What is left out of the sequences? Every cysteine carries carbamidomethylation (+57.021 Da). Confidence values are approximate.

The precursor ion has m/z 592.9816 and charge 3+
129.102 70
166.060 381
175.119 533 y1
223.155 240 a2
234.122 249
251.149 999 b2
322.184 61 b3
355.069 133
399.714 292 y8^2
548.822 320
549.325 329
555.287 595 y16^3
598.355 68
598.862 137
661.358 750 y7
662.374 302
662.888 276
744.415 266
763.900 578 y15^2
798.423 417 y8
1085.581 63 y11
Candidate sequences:
1) LHAEQLSSLHGSSLAAR (prob. 90%)
Modified residues: none | Mass error: -2.7 ppm | Source protein: Imidazolonepropionase (hutI, Q88CZ9) | Stretches of unproven order: E4-L6, S7-L9, G11-A16

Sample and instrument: In terms of species, the sample is from Pseudomonas putida KT2440. Enzymatic digestion was performed using trypsin. Note that the instrument was LTQ Orbitrap XL.